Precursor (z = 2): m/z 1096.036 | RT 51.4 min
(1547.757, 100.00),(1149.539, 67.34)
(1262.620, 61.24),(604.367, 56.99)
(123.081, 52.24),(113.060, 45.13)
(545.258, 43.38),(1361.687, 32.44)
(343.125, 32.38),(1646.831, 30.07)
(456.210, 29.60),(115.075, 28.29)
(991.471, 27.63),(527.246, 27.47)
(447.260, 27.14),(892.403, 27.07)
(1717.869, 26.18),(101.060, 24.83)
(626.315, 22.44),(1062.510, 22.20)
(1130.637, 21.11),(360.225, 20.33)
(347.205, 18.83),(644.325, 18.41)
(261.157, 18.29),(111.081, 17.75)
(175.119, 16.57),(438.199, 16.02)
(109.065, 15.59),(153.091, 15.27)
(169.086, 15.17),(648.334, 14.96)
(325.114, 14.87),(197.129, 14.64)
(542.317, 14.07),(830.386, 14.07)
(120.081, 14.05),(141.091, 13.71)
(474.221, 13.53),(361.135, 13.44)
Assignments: y1 +R (175.119) | y3 +AT (347.205) | y6 +SVD (648.334) | y8 +DE (892.403) | y9 +V (991.471) | y10 +A (1062.510) | y11 +S (1149.539) | y12 +I (1262.620) | y13 +V (1361.687) | y15 +GE (1547.757) | y16 +V (1646.831) | y17 +A (1717.869) | b4 (361.135) | b5 +I (474.221) | b6 +A (545.258) | b7 +V (644.325) | b9 +GE (830.386) | b4-H2O (343.125) | b5-H2O (456.210) | b6-H2O (527.246) | b7-H2O (626.315)
Best hit: DASSIAVGEVISAVDESVDATR - 0.99
Modified residues: none
Chemical formula: C90H151N25O38
Bonds covered: 13 of 21
Order taken from the database: D1-S4, G8-E9, D15-E16, S17-D19, A20-T21

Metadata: The enzyme used for digestion was trypsin. Instrument and fragmentation method: Orbitrap Exploris 480, HCD.